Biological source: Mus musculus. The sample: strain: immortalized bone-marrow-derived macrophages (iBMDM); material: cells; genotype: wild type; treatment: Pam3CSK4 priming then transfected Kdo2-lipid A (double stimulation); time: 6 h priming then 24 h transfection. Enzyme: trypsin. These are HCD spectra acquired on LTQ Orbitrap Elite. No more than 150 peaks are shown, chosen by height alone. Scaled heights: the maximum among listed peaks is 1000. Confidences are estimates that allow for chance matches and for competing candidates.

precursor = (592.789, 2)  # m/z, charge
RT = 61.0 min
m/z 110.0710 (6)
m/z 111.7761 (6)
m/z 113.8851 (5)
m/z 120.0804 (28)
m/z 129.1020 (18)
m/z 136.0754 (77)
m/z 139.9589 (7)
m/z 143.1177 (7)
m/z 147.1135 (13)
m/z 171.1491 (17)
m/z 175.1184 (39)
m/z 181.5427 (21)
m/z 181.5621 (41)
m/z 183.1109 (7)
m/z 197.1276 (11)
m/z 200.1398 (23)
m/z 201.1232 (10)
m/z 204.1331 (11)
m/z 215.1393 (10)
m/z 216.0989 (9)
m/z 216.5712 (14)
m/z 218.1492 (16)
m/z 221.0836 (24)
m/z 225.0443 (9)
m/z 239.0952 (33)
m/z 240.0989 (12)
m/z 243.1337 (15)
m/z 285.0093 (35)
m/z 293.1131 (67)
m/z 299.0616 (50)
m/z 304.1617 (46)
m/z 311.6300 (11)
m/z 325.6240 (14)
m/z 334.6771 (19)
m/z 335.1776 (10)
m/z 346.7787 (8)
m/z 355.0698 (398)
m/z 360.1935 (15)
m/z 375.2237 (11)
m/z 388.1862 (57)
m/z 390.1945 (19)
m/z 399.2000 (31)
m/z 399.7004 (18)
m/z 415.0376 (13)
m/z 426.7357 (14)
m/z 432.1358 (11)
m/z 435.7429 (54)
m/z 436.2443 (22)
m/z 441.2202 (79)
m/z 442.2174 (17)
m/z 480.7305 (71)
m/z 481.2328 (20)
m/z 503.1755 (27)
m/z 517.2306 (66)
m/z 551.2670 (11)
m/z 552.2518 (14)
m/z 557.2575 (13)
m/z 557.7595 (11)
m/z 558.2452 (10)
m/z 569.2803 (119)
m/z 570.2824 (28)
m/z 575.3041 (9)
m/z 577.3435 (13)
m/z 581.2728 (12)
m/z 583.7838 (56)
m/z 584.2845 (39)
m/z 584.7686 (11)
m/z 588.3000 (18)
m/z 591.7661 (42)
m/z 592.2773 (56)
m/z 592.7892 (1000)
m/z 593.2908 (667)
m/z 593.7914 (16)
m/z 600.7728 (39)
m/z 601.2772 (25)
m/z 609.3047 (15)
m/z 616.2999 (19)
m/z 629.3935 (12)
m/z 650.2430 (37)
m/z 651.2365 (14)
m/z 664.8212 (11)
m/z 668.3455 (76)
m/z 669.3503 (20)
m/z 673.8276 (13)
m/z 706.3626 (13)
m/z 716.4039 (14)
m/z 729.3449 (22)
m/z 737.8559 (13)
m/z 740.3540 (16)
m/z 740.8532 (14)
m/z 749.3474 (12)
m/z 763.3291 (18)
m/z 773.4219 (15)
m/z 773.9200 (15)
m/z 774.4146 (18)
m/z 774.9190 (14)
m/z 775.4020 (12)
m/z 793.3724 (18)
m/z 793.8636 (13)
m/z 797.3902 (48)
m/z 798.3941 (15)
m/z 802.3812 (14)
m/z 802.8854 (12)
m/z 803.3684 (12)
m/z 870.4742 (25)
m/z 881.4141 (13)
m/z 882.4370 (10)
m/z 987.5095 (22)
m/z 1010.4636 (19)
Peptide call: [Gln->pyro-Glu]-QLYEVQHER
Probability correct: 99%
Calculated monoisotopic mass: 1183.5622 Da; Bonds covered: 7 of 8; Neutral mass: 1183.563 Da
Assignments: 110.07 immonium H, 136.08 immonium Y, 175.12 y1, 197.13 a2, 304.16 y2, 334.68 y5²⁺, 335.18 y5²⁺ iso1, 360.19 a3, 388.19 b3, 390.19 y6-H2O²⁺, 399.20 y6²⁺, 399.70 y6²⁺ iso1, 441.22 y3, 480.73 y7²⁺, 481.23 y7²⁺ iso1, 517.23 b4, 551.27 y4-H2O, 552.25 y4-NH3, 569.28 y4, 570.28 y4 iso1, 583.78 prec-H2O²⁺, 584.28 prec-H2O²⁺ iso1, 588.30 a5, 592.79 prec²⁺, 593.29 prec²⁺ iso1, 593.79 prec²⁺ iso2, 616.30 b5, 668.35 y5, 669.35 y5 iso1, 797.39 y6, 798.39 y6 iso1, 881.41 b7, 1010.46 b8